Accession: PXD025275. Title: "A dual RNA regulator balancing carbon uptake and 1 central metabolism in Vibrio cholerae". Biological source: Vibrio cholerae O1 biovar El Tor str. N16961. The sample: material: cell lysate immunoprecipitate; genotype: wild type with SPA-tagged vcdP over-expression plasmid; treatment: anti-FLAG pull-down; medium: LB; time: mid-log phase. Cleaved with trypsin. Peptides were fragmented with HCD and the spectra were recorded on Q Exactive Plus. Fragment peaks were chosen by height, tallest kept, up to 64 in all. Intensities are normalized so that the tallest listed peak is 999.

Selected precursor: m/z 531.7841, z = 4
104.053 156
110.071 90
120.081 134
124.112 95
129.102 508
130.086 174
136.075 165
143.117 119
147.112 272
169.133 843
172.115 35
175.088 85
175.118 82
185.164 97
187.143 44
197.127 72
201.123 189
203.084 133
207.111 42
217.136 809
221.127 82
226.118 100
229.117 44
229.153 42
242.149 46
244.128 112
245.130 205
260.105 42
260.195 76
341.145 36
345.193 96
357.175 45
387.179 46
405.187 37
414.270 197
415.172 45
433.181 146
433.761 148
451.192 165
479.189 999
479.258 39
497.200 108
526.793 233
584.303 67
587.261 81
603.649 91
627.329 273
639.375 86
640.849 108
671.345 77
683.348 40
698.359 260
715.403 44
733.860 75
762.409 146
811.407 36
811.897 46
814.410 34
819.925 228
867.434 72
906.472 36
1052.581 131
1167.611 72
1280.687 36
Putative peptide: IMAGIDKDIDGEARPQPGLK
Confidence: very strong
Modified residues: none
Molecular formula: C91H154N26O30S
Theoretical neutral mass: 2123.1045 Da
Error: +1.3 ppm
Intensity explained: 55%
From protein: Energy-dependent translational throttle protein EttA (ettA, Q9KU31)
Protein positions: 51-70
What each peak is:
104.053,immonium M
129.102,y1-H2O+
130.086,y1-NH3+
147.112,y1+
175.088,internal-MA-CO
201.123,internal-ID-CO
203.084,internal-MA
217.136,a2+
226.118,internal-PQ
229.117,internal-ID
242.149,internal-AGI
244.128,internal-DK
245.130,b2+
260.105,internal-MAG
260.195,y2+
357.175,internal-AGID
414.270,y4+
433.761,y8++
479.258,b9++
526.793,y10++
584.303,y11++
603.649,y17+++
627.329,y18+++
639.375,y6+
640.849,y12++
698.359,y13++
762.409,y14++
811.407,y15-NH3++
819.925,y15++
1052.581,y10+
1167.611,y11+
1280.687,y12+